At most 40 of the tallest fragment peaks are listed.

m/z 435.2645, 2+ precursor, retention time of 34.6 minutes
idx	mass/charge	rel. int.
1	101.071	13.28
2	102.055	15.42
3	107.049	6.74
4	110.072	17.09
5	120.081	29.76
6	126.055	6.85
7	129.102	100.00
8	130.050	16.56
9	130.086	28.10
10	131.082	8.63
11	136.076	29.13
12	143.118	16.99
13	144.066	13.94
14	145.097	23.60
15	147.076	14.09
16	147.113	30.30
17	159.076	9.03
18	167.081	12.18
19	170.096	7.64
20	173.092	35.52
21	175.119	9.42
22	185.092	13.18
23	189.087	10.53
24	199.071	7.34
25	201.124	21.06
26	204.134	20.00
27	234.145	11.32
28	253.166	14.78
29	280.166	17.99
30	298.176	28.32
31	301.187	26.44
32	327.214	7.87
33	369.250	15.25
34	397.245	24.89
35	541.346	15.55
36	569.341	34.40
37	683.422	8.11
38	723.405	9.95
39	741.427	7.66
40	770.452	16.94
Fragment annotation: y1-H2O (129.10), b4 (569.34), y1 (147.11), y1-NH3 (130.09), y3 (301.19), y2 (204.13), a1 (143.12), a4 (541.35), Imm-E (102.06), b2 (327.21)
Hits:
1. [+57.0215]-LRLEPGK (tentative)
Observed mass: 868.514 Da

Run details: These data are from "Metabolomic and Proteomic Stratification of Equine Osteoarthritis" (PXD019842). Taxonomy: Equus caballus. Experimental condition: material: synovial fluid; extract: ProteoMiner depleted. Proteins were subjected to digestion with trypsin. The spectra were recorded on Q Exactive.